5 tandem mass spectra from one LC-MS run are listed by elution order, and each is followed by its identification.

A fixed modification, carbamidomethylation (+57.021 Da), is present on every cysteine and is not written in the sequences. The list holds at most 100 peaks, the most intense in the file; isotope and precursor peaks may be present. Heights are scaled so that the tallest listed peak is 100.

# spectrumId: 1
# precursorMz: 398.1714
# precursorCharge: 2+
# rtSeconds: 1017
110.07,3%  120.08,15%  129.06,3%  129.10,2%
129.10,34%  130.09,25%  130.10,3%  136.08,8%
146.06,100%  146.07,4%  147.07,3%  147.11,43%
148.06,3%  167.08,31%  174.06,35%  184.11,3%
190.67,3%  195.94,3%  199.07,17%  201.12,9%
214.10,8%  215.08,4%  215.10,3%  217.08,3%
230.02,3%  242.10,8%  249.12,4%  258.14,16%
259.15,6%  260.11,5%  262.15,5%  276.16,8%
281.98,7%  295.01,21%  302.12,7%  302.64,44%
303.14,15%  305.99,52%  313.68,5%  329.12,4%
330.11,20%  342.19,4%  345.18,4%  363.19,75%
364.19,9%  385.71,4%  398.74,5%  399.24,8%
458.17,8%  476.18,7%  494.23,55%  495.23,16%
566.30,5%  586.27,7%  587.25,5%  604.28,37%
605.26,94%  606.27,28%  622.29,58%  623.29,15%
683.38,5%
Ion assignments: y(1) 147.11; y(2) 276.16; y(3) 363.19; y(4) 494.23; y(5) 622.29; b(1) 174.06; b(2) 302.12; y(1)-H2O 129.10; y(1)-NH3 130.09; y(2)-H2O 258.14; y(3)-H2O 345.18; y(5)-H2O 604.28; y(5)-NH3 605.26; y(5)-H2O++ 302.64; a(1) 146.06; int(SE-H2O) 199.07; int(SE) 217.08; int(QM) 260.11; int(QMSE) 476.18; y(1)-H2O isotope 130.10; a(1) isotope 147.07; y(2)-H2O isotope 259.15; y(5)-H2O++ isotope 303.14; y(3) isotope 364.19; y(4) isotope 495.23; y(5)-NH3 isotope 606.27; y(5) isotope 623.29
Peptide: [Acetyl]-MQMSEK (secure, 99%)
Formula: C31H54N8O12S2; Intensity explained: 73%; Protein: Probable E3 ubiquitin-protein ligase HERC6 (HERC6, Q8IVU3); Protein's organism: Homo sapiens

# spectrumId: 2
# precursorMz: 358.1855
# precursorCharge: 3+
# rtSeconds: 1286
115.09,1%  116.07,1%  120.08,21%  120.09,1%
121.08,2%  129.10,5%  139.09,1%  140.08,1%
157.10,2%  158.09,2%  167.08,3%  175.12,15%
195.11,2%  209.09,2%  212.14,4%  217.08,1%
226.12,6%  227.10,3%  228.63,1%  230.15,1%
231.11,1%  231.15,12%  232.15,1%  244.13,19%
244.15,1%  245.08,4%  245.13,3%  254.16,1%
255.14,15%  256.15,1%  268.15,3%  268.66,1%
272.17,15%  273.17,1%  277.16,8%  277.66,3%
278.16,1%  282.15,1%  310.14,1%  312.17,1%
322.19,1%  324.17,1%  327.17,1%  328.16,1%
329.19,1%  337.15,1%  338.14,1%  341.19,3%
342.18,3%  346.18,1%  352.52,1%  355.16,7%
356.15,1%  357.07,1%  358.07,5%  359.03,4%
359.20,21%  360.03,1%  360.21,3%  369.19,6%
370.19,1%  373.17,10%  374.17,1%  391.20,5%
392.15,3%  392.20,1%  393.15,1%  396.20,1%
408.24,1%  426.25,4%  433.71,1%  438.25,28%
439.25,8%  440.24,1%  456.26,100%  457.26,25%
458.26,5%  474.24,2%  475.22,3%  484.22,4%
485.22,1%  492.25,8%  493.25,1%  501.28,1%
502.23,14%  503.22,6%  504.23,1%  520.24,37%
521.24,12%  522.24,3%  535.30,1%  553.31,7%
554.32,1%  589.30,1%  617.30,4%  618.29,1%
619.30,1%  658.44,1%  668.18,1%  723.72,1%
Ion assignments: y(1) 175.12; y(2) 272.17; y(4) 456.26; y(4)++ 228.63; y(5) 553.31; y(5)++ 277.16; b(2) 244.13; b(3) 373.17; b(4) 520.24; b(5) 617.30; y(1)-NH3 158.09; y(2)-H2O 254.16; y(2)-NH3 255.14; y(3)-H2O 341.19; y(3)-NH3 342.18; y(4)-H2O 438.25; y(5)-H2O 535.30; y(5)-H2O++ 268.15; b(2)-H2O 226.12; b(2)-NH3 227.10; b(3)-H2O 355.16; b(3)-NH3 356.15; b(4)-H2O 502.23; a(4) 492.25; a(5) 589.30; int(PP) 195.11; int(DE-CO) 217.08; int(DE) 245.08; int(PPS) 282.15; int(DEF) 392.15; Imm-F 120.08; Imm-F isotope 121.08; b(2) isotope 245.13; y(2)-NH3 isotope 256.15; y(5)-H2O++ isotope 268.66; y(2) isotope 273.17; y(5)++ isotope 277.66; y(5)++ 2nd isotope 278.16; b(3) isotope 374.17; int(DEF) isotope 393.15; y(4)-H2O isotope 439.25; y(4) isotope 457.26; y(4) 2nd isotope 458.26; a(4) isotope 493.25; b(4) isotope 521.24; b(4) 2nd isotope 522.24; y(5) isotope 554.32
Peptide: KDEFPPSPR (secure, 99%)
Formula: C48H73N13O15; Intensity explained: 77%; Protein: Probable E3 ubiquitin-protein ligase HERC6 (HERC6, Q8IVU3); Protein's organism: Homo sapiens

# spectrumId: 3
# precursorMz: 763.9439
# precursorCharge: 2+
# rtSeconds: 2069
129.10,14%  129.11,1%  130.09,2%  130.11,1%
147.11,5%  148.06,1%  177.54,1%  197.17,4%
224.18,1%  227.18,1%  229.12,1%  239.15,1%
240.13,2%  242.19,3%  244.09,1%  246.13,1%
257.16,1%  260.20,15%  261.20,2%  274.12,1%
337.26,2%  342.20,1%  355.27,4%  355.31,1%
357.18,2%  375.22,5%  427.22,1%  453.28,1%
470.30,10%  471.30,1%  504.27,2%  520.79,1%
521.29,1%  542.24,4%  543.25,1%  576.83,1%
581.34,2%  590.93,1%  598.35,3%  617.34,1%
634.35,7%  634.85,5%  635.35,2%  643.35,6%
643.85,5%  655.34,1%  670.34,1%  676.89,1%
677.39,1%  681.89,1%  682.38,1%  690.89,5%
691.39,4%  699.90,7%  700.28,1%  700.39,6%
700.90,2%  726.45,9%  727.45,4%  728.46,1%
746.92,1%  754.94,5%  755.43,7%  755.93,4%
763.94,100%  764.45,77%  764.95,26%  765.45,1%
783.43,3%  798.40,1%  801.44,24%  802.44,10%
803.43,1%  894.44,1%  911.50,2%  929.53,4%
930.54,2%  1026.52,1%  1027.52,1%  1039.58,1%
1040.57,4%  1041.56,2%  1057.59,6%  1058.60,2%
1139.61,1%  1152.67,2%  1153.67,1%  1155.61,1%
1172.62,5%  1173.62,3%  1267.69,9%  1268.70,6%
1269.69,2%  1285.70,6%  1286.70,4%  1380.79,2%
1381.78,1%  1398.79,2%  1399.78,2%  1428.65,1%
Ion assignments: y(1) 147.11; y(2) 260.20; y(3) 375.22; y(4) 504.27; y(5) 617.34; y(7) 801.44; y(8) 929.53; y(9) 1057.59; y(10) 1172.62; y(11) 1285.70; y(11)++ 643.35; y(12) 1398.79; y(12)++ 699.90; b(2) 242.19; b(3) 355.27; b(4) 470.30; b(5) 598.35; b(6) 726.45; b(10) 1152.67; b(10)++ 576.83; b(11) 1267.69; b(11)++ 634.35; b(12) 1380.79; b(12)++ 690.89; y(1)-H2O 129.10; y(1)-NH3 130.09; y(7)-H2O 783.43; y(9)-H2O 1039.58; y(9)-NH3 1040.57; y(9)-NH3++ 520.79; y(10)-NH3 1155.61; b(2)-H2O 224.18; b(3)-H2O 337.26; b(4)-NH3 453.28; b(12)-H2O++ 681.89; b(12)-NH3++ 682.38; precursor-H2O++ 754.94; precursor-NH3++ 755.43; precursor++ 763.94; int(LL) 227.18; int(LD) 229.12; int(DQ) 244.09; int(QK) 257.16; int(LLD) 342.20; int(LDQ) 357.18; int(PSLE) 427.22; int(PSLED) 542.24; y(1)-H2O isotope 130.11; y(2) isotope 261.20; b(4) isotope 471.30; y(9)-NH3++ isotope 521.29; b(11)++ isotope 634.85; b(11)++ 2nd isotope 635.35; y(11)++ isotope 643.85; b(12)++ isotope 691.39; b(6) isotope 727.45; precursor-NH3++ isotope 755.93; precursor++ isotope 764.45; precursor++ 2nd isotope 764.95; precursor++ 3rd isotope 765.45; y(7) isotope 802.44; y(8) isotope 930.54; y(9) isotope 1058.60; b(10) isotope 1153.67; y(10) isotope 1173.62; y(11) isotope 1286.70; b(12) isotope 1381.78
Peptide: KLLDQKPSLEDLK (secure, 99%)
Formula: C68H119N17O22; Intensity explained: 91%; Protein: Probable E3 ubiquitin-protein ligase HERC6 (HERC6, Q8IVU3); Protein's organism: Homo sapiens

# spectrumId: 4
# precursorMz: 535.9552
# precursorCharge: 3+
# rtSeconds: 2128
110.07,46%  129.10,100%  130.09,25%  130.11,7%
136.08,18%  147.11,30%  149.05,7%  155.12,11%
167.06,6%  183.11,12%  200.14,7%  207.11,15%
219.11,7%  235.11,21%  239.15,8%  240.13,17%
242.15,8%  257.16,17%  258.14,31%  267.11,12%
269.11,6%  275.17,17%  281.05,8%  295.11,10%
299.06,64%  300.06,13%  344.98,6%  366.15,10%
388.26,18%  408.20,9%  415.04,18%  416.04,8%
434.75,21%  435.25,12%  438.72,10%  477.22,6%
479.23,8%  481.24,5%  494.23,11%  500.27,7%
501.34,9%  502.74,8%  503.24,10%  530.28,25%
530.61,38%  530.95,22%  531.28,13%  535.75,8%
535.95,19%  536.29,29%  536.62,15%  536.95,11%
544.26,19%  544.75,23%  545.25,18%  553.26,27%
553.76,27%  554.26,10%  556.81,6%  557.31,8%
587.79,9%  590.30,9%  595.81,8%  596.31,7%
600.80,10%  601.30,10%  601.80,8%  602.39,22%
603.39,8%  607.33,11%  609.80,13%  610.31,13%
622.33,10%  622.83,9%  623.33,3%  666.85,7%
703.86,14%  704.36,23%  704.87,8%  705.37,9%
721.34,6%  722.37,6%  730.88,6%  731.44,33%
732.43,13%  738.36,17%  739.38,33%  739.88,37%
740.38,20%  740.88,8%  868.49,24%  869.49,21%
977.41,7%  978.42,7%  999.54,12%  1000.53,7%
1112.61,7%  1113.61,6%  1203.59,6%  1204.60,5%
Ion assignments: y(1) 147.11; y(2) 275.17; y(3) 388.26; y(4) 501.34; y(5) 602.39; y(6) 731.44; y(7) 868.49; y(7)++ 434.75; y(8) 999.54; y(8)++ 500.27; y(9) 1112.61; y(9)++ 556.81; y(10)++ 622.33; y(11)++ 703.86; y(12)++ 739.38; b(2) 200.14; b(5) 607.33; b(6) 738.36; b(8)++ 502.74; b(9)++ 553.26; b(10)++ 609.80; y(1)-H2O 129.10; y(1)-NH3 130.09; y(2)-H2O 257.16; y(2)-NH3 258.14; y(12)-NH3++ 730.88; b(2)-NH3 183.11; b(4)-NH3 477.22; b(5)-NH3 590.30; b(6)-NH3 721.34; b(9)-H2O++ 544.26; b(9)-NH3++ 544.75; b(10)-H2O++ 600.80; precursor-NH3+++ 530.28; precursor+++ 535.95; int(AY-CO) 207.11; int(AY) 235.11; int(LQ) 242.15; int(MH) 269.11; int(YM) 295.11; int(AYM) 366.15; int(YML) 408.20; int(AYML) 479.23; int(HETI) 481.24; Imm-H 110.07; Imm-Y 136.08; y(1)-H2O isotope 130.11; y(7)++ isotope 435.25; b(8)++ isotope 503.24; precursor-NH3+++ isotope 530.61; precursor-NH3+++ 2nd isotope 530.95; precursor-NH3+++ 3rd isotope 531.28; precursor+++ isotope 536.29; precursor+++ 2nd isotope 536.62; precursor+++ 3rd isotope 536.95; b(9)-NH3++ isotope 545.25; b(9)++ isotope 553.76; b(9)++ 2nd isotope 554.26; y(9)++ isotope 557.31; b(10)-H2O++ isotope 601.30; b(10)-H2O++ 2nd isotope 601.80; y(5) isotope 603.39; b(10)++ isotope 610.31; y(10)++ isotope 622.83; y(10)++ 2nd isotope 623.33; y(11)++ isotope 704.36; y(11)++ 2nd isotope 704.87; y(11)++ 3rd isotope 705.37; y(12)++ isotope 739.88; y(12)++ 2nd isotope 740.38; y(12)++ 3rd isotope 740.88; y(7) isotope 869.49; y(8) isotope 1000.53; y(9) isotope 1113.61
Peptide: KAYMLMHETILQK (secure, 99%)
Formula: C72H120N18O19S2; Intensity explained: 81%; Protein: Probable E3 ubiquitin-protein ligase HERC6 (HERC6, Q8IVU3); Protein's organism: Homo sapiens

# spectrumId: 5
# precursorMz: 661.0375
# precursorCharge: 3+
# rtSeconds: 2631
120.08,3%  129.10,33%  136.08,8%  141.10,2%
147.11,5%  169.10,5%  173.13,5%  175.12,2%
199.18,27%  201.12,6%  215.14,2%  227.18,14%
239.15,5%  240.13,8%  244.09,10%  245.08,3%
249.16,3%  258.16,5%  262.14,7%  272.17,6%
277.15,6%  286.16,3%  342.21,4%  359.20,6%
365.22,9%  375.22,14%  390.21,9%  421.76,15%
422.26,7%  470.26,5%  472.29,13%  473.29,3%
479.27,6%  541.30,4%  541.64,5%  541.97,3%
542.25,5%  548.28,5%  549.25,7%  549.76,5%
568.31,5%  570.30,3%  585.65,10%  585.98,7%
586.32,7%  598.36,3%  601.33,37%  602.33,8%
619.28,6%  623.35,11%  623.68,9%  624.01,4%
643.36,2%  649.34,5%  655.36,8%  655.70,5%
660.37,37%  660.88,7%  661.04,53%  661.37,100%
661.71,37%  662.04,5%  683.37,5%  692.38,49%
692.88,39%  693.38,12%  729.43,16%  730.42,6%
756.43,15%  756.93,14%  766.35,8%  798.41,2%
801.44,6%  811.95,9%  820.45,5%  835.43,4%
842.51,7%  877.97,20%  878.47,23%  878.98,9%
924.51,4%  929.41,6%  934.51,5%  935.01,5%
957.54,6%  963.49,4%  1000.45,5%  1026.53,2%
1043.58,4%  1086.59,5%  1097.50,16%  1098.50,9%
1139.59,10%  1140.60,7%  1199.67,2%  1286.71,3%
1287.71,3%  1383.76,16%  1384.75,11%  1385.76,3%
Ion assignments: y(1) 175.12; y(2) 272.17; y(3) 359.20; y(4) 472.29; y(5) 601.33; y(6) 729.43; y(6)++ 365.22; y(7) 842.51; y(7)++ 421.76; y(8) 957.54; y(8)++ 479.27; y(9) 1086.59; y(10) 1199.67; y(11) 1286.71; y(12) 1383.76; y(12)++ 692.38; y(13)++ 756.43; y(14)++ 820.45; y(15)++ 877.97; y(15)+++ 585.65; y(16)++ 934.51; y(16)+++ 623.35; b(2) 227.18; b(3) 342.21; b(4) 470.26; b(5) 598.36; b(10) 1139.59; b(10)++ 570.30; b(14)++ 811.95; y(12)-H2O++ 683.37; a(2) 199.18; precursor-NH3+++ 655.36; precursor+++ 661.04; int(SL-CO) 173.13; int(SL) 201.12; int(DQ) 244.09; int(ED) 245.08; int(PSLED) 542.25; y(7)++ isotope 422.26; y(4) isotope 473.29; y(15)+++ isotope 585.98; y(15)+++ 2nd isotope 586.32; y(5) isotope 602.33; y(16)+++ isotope 623.68; y(16)+++ 2nd isotope 624.01; precursor-NH3+++ isotope 655.70; precursor+++ isotope 661.37; precursor+++ 2nd isotope 661.71; precursor+++ 3rd isotope 662.04; y(12)++ isotope 692.88; y(12)++ 2nd isotope 693.38; y(6) isotope 730.42; y(13)++ isotope 756.93; y(15)++ isotope 878.47; y(15)++ 2nd isotope 878.98; y(16)++ isotope 935.01; b(10) isotope 1140.60; y(11) isotope 1287.71
Peptide: LLDQKPSLEDLKELSPR (secure, 99%)
Formula: C87H149N23O29; Intensity explained: 71%; Protein: Probable E3 ubiquitin-protein ligase HERC6 (HERC6, Q8IVU3); Protein's organism: Homo sapiens

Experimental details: organism=Homo sapiens. Digestion: trypsin. The data were collected using HCD fragmentation.